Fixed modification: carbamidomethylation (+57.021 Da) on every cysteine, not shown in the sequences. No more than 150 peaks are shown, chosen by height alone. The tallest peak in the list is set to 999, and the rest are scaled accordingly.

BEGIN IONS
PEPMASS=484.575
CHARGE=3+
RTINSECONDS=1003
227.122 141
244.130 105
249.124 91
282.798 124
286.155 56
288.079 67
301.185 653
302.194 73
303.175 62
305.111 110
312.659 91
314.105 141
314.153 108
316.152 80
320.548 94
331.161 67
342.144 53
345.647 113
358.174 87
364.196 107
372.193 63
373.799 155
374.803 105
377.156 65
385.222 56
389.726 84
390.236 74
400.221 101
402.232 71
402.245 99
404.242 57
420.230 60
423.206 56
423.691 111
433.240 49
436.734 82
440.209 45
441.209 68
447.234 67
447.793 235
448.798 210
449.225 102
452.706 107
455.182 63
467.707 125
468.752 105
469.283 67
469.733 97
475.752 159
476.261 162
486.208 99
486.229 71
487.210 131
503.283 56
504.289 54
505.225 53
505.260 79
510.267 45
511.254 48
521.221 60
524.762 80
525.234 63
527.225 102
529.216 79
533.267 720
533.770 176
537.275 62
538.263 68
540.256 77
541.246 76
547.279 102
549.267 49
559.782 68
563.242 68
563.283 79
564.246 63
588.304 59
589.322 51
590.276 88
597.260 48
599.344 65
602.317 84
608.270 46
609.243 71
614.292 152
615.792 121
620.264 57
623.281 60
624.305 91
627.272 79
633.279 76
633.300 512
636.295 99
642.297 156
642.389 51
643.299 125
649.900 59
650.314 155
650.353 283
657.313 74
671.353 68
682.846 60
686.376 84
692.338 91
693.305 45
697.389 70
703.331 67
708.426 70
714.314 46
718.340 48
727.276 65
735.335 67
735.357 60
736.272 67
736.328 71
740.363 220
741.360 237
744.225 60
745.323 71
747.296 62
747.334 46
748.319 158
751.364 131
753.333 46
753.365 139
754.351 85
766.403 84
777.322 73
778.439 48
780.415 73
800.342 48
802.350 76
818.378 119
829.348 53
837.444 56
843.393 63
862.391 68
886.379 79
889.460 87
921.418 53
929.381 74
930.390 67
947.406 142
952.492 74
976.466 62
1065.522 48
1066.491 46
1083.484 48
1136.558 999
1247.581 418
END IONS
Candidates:
  SVEAN[+0.9840]GDKFTTPGK	99%
Elemental formula: C62H98N16O24; Calculated monoisotopic mass: 1450.6940 Da; Share of listed intensity explained: 30%; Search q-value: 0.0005; Precursor neutral mass: 1450.703 Da; Residues the ladder does not order: P12-K14
Annotation: 301.19 y3 | 316.15 b3 | 389.73 y7 2+ | 402.23 y4 | 447.23 y8 2+ | 475.75 y9 2+ | 503.28 y5 | 533.27 y10 2+ | 533.77 y10 2+ 13C | 559.78 y11-H2O 2+ | 615.79 b12-H2O 2+ | 624.31 y12-H2O 2+ | 633.30 y12 2+ | 650.35 y6 | 682.85 y13 2+ | 778.44 y7 | 802.35 b8 | 1065.52 y10 | 1136.56 y11 | 1247.58 y12-H2O

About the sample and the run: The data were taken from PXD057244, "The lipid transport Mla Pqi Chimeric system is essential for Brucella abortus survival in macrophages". Organism of origin: Brucella abortus. Sample conditions: material: cell lysate; extract: Strep-tag affinity pull-down of MpcA (MagStrep XT beads). Peptides were produced with trypsin as the protease. These spectra were measured on timsTOF Pro.